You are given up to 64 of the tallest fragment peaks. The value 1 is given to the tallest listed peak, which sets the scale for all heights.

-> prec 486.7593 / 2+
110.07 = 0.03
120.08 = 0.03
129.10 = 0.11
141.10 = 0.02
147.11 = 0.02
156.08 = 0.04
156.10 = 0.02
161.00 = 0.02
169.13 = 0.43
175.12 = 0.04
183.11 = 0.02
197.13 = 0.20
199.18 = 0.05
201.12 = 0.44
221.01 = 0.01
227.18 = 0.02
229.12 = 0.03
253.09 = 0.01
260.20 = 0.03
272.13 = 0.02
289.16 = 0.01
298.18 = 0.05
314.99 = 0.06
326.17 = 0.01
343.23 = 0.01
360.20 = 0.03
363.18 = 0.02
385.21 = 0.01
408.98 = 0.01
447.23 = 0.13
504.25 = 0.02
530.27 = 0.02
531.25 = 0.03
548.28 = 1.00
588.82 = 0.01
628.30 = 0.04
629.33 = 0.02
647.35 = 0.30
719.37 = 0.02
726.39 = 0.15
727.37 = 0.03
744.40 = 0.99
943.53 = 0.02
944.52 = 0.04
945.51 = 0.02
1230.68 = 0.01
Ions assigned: 169.13 is internal PV-CO | 175.12 is y1+ | 197.13 is internal PV | 201.12 is a2+ | 229.12 is b2+ | 272.13 is y2-NH3+ | 289.16 is y2+ | 298.18 is a3+ | 326.17 is b3+ | 360.20 is y3+ | 385.21 is internal PVTS | 447.23 is y4+ | 530.27 is y5-H2O+ | 531.25 is y5-NH3+ | 548.28 is y5+ | 629.33 is y6-H2O+ | 647.35 is y6+ | 726.39 is y7-H2O+ | 727.37 is y7-NH3+ | 744.40 is y7+
Candidate: DIPVTSANR (99%)
Mods: none
Calculated mass: 971.5036 Da
Precursor mass error: +0.5 ppm
Share of listed intensity explained: 85%
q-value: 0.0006
Order not fixed by the main ion series: D1-I2

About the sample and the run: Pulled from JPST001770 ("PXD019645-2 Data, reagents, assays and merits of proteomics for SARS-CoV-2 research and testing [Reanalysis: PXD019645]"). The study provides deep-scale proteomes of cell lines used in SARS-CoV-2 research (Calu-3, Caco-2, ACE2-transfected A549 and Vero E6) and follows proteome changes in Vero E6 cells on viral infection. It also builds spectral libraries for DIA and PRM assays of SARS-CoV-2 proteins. Peptides were generated by digestion with trypsin. Data were collected on Orbitrap Fusion Lumos.